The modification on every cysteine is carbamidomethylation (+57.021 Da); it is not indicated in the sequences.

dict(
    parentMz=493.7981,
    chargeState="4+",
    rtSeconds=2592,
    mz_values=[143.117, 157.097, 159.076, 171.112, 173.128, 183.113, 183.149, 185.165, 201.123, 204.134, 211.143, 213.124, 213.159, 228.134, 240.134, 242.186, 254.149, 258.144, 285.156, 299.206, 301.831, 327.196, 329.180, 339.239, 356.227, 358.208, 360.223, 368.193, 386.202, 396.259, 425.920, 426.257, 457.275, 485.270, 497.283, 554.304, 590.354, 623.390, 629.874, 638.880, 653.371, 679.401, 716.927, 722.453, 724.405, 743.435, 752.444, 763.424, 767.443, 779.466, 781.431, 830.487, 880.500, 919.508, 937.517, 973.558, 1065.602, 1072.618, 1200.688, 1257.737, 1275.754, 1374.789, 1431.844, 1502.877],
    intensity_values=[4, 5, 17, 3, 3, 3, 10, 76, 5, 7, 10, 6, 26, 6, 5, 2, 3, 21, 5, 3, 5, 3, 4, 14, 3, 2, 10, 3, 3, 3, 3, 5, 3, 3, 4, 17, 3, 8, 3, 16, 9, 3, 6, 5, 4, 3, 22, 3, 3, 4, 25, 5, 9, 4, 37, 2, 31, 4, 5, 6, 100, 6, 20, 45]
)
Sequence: IVTGVAGVPLKGVGAVGHGVGK (confidence 99%)
PTMs: none
Molecular formula: C89H154N26O24
Intensity explained: 81%
Bonds covered: 14 of 21
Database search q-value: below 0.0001
Organism: Sordaria macrospora
Measured neutral mass: 1971.163 Da
Marked peaks:
143.117	internal-VA-CO
157.097	internal-GV
159.076	internal-TG
171.112	internal-VA
173.128	internal-VT-CO
183.113	internal-VT-H2O
183.149	internal-PL-CO
185.165	a2
201.123	internal-VT
204.134	y2
211.143	internal-PL
213.159	b2
228.134	internal-GVA
240.134	internal-VTG-H2O
242.186	internal-LK
254.149	internal-GVP
258.144	internal-VTG
285.156	internal-GVAG
299.206	internal-LKG
329.180	internal-TGVA
339.239	internal-PLK
360.223	y4
396.259	internal-PLKG
425.920	y14^3
426.257	y14^3 13C
497.283	y5
554.304	y6
590.354	b20^3
629.874	y14-NH3^2
653.371	y7
724.405	y8
743.435	y17-NH3^2
781.431	y9
880.500	y10
937.517	y11
1065.602	y12
1275.754	y14
1431.844	y16
1502.877	y17

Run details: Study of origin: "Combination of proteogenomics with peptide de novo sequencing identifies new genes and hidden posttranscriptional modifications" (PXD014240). The sample analysed here came from Sordaria macrospora. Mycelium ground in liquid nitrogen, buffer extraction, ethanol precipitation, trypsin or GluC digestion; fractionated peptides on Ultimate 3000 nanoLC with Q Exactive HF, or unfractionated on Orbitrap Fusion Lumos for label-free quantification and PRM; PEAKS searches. Experimental condition: strain: R19027 (wild type); genotype: wild type; genome: PRJNA391581; material: mycelium; time: 7 days; medium: BMM liquid medium; method: trypsin digestion, pH 8. Proteins were subjected to digestion with trypsin.